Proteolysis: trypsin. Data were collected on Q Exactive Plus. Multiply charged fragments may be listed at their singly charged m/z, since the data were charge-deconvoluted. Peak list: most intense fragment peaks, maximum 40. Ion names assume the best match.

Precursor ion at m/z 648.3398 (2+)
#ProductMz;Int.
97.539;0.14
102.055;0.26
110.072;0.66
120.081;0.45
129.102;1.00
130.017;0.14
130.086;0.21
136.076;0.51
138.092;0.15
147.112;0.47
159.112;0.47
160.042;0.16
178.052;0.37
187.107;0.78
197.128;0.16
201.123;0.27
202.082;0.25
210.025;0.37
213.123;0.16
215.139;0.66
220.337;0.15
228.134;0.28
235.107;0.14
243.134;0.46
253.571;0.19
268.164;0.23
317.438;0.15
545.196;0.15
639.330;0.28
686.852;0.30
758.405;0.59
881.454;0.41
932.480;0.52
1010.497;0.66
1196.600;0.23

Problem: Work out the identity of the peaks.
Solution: 147.112 y1 +K | 639.330 y5 | 881.454 y7 +EI | 1010.497 y8 +E | 1196.600 y10 +SV | 187.107 b2 +VS | 129.102 y1-H2O | 130.086 y1-NH3 | 268.164 b3-H2O | 159.112 a2 | 102.055 Imm-E | 136.076 Imm-Y

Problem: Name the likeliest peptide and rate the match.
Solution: VSVEEISYIEK 99%

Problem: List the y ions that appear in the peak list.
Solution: y1, y5, y7, y8 and y10.

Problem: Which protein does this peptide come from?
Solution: Ribosomal large subunit pseudouridine synthase B (SAMN05444388_101561, A0A1M5GUI8), residues 228 to 238.